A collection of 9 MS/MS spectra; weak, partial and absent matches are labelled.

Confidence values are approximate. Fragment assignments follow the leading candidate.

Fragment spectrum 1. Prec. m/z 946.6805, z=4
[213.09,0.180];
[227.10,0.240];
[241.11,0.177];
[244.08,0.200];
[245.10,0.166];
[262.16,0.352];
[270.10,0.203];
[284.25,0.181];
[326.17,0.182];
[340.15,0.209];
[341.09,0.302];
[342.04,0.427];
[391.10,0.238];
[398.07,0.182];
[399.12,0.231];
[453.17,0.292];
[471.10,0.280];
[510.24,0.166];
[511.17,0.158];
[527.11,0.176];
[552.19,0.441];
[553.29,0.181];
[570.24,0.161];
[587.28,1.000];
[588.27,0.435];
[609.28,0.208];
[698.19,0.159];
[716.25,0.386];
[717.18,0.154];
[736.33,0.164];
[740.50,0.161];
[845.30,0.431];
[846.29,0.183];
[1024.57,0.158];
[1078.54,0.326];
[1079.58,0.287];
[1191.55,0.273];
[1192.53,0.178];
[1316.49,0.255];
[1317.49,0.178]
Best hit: unidentified
Neutral mass: 3782.693 Da

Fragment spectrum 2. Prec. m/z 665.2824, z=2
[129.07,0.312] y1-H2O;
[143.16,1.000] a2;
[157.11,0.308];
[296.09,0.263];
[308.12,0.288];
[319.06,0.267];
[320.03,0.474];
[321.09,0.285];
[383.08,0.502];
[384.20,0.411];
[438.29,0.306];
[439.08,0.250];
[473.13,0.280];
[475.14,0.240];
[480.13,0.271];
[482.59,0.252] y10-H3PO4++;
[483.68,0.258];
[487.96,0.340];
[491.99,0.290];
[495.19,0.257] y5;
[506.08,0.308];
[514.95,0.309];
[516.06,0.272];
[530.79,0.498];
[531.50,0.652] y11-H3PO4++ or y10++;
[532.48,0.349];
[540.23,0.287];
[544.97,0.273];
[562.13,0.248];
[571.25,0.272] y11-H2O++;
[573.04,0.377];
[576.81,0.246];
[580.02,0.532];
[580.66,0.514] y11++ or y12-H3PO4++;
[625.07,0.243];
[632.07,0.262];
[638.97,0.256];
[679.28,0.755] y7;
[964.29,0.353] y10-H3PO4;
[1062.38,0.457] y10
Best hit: AVPSES[+79.9663]PSSSSSK
Estimated probability: 90%
Alternatives: none
From protein: General transcription factor IIE subunit 2 (Gtf2e2, Q9D902) | Organism: Mus musculus | Neutral mass: 1328.550 Da

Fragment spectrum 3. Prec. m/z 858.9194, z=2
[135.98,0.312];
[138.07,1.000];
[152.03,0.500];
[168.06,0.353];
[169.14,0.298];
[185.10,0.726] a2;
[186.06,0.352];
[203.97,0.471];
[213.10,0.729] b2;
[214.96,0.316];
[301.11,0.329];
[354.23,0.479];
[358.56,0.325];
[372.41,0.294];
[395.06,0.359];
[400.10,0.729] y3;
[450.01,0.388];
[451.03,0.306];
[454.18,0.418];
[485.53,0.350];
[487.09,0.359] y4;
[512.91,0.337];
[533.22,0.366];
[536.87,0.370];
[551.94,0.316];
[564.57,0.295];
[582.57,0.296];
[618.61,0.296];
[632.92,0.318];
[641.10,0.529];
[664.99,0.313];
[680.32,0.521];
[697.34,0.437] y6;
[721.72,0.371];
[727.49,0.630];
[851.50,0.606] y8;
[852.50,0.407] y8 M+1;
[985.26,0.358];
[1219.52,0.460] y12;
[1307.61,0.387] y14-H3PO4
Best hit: VLVGEGGSS[+79.9663]PGPLSPQR
Estimated probability: 80%
Alternatives: VLVGEGGS[+79.9663]SPGPLSPQR - 20%
These differ only in where the modification sits.
From protein: Separin (Espl1, P60330) | Organism: Mus musculus | Neutral mass: 1715.824 Da

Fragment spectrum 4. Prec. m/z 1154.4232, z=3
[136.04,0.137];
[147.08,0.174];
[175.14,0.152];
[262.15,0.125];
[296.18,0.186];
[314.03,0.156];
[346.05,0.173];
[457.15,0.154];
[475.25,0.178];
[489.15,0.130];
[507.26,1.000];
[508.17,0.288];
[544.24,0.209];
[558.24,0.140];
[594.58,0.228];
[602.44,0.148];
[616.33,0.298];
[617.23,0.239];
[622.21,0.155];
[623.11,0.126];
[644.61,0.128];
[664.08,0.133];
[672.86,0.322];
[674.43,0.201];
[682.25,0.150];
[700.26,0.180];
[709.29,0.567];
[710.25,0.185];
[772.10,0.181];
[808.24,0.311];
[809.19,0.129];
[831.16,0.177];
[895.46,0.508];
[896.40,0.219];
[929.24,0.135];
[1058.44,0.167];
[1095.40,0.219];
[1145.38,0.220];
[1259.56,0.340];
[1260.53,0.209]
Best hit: no reliable match
Neutral mass: 3460.248 Da

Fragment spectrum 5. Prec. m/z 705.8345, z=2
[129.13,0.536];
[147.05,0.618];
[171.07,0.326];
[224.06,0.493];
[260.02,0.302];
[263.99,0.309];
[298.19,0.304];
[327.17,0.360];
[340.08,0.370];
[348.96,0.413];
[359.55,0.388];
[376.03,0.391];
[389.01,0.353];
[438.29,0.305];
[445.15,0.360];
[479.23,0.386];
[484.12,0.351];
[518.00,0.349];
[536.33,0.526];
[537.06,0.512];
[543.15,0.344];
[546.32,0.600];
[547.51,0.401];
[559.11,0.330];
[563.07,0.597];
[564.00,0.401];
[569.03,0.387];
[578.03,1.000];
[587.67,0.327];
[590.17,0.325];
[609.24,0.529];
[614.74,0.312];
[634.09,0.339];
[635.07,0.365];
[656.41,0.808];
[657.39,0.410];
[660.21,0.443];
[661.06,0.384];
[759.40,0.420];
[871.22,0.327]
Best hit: unidentified
Neutral mass: 1409.654 Da

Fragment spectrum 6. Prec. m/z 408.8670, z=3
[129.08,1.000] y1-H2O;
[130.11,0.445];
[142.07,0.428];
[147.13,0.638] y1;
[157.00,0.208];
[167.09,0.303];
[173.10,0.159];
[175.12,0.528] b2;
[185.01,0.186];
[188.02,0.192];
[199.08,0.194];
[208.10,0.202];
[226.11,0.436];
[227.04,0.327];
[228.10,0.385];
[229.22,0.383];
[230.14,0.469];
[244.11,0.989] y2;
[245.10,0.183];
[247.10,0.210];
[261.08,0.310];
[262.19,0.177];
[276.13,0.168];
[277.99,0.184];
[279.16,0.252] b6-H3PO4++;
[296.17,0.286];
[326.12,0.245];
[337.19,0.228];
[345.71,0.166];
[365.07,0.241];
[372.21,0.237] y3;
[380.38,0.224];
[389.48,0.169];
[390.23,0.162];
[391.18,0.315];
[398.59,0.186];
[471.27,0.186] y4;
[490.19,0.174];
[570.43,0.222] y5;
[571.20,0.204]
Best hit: SSSS[+79.9663]PEVVKPK
Estimated probability: 55%
Alternatives: SS[+79.9663]SSPEVVKPK - 15%; SSS[+79.9663]SPEVVKPK - 15%; S[+79.9663]SSSPEVVKPK - 10%
These differ only in where the modification sits.
From protein: Probable JmjC domain-containing histone demethylation protein 2C (Jmjd1c, Q69ZK6) | Organism: Mus musculus | Neutral mass: 1223.579 Da

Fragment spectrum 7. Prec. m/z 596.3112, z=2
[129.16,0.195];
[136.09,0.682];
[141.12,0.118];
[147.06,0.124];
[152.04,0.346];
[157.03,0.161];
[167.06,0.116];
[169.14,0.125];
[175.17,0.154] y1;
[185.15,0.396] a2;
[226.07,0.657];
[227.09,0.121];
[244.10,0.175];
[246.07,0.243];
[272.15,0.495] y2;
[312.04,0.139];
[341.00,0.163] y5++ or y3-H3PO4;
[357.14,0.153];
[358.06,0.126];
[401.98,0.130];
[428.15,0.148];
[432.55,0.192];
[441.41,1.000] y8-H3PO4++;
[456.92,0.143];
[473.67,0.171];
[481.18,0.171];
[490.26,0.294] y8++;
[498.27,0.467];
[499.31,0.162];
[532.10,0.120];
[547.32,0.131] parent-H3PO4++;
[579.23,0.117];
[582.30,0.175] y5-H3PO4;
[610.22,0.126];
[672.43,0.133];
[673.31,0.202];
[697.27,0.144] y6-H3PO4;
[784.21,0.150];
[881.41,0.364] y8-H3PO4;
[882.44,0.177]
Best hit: LVPSDKLS[+79.9663]PR
Estimated probability: 98%
Alternatives: none
From protein: Centrosomal protein of 170 kDa (Cep170, Q6A065) | Organism: Mus musculus | Neutral mass: 1190.608 Da

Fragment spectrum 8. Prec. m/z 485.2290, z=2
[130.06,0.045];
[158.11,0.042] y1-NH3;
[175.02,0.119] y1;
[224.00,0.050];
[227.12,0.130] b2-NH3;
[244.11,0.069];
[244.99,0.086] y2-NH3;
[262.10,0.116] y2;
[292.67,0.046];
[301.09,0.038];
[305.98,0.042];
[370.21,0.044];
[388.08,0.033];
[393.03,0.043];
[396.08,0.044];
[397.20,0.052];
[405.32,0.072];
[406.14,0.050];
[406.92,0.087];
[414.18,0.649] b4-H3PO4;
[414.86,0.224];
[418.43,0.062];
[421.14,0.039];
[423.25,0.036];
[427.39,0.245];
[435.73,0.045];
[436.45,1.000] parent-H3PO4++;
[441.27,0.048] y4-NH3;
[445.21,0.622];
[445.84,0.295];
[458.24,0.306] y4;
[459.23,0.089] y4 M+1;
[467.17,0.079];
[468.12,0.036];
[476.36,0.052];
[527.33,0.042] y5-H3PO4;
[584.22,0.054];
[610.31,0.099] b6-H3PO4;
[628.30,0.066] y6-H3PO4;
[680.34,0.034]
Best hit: SRTS[+79.9663]PVSR
Estimated probability: 95%
Alternatives: SRT[+79.9663]SPVSR - 5%
These differ only in where the modification sits.
From protein: Serine/arginine repetitive matrix protein 2 (Srrm2, Q8BTI8) | Organism: Mus musculus | Neutral mass: 968.443 Da

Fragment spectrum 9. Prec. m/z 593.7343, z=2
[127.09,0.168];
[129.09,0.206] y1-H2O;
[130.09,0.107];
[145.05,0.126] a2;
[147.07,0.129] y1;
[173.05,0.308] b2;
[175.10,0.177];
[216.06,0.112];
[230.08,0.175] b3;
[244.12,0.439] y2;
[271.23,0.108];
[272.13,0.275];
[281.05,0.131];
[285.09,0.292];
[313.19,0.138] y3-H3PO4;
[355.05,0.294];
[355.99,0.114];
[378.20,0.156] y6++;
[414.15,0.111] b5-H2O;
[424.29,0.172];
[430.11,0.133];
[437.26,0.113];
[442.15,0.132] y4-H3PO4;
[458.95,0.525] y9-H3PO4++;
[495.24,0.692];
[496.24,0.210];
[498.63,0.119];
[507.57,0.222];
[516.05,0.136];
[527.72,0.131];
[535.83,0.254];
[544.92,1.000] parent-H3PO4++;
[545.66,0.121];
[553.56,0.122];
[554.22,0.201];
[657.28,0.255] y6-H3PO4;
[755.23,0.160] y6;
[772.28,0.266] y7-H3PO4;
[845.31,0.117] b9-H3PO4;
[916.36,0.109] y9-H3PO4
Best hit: GDGSDSKES[+79.9663]PK
Estimated probability: 90%
Alternatives: GDGSDS[+79.9663]KESPK - 10%
These differ only in where the modification sits.
From protein: La-related protein 1 (Larp1, Q6ZQ58) | Organism: Mus musculus | Neutral mass: 1185.454 Da

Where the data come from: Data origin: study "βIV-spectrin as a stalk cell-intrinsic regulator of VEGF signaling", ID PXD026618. Sample species: Mus musculus. Spectra were acquired on Orbitrap Fusion Lumos. Expect fragment mass errors of up to 0.5 m/z.